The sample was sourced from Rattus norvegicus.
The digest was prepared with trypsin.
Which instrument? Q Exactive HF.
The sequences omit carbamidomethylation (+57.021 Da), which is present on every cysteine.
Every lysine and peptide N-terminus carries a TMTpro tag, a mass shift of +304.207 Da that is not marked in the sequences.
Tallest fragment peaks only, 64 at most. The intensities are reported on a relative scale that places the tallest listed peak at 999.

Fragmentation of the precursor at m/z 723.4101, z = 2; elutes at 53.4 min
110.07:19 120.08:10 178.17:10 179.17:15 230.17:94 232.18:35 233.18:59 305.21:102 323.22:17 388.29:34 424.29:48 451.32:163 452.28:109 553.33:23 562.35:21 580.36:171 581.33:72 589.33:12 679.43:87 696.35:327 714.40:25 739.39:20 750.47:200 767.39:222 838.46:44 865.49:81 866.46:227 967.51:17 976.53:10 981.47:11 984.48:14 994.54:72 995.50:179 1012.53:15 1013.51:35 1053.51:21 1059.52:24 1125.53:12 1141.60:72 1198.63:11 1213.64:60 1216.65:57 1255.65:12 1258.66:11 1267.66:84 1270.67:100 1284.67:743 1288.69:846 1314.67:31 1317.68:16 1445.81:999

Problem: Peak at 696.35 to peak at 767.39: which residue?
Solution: It works out to 71.04, which fits alanine (A) (residue mass 71.04).

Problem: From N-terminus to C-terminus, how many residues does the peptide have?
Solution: It has 7 residues.

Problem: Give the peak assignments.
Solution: 120.08 [immonium F], 305.21 [whole tag], 424.29 [a1], 451.32 [y1], 452.28 [b1], 553.33 [a2], 562.35 [y2-H2O], 580.36 [y2], 581.33 [b2], 679.43 [y3], 696.35 [b3], 714.40 [prec-H2O^2+], 739.39 [a4], 750.47 [y4], 767.39 [b4], 838.46 [a5], 865.49 [y5], 866.46 [b5], 967.51 [a6], 976.53 [y6-H2O], 994.54 [y6], 995.50 [b6], 1445.81 [prec]

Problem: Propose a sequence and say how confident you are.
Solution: FEDAVEK [0.99]

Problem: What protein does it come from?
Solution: Coatomer subunit alpha (Copa, G3V6T1), residues 1025 to 1031.

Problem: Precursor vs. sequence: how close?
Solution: The computed m/z is 723.4102; the error is therefore -0.2 ppm.

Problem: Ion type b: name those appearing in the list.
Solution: b1, b2, b3, b4, b5 and b6.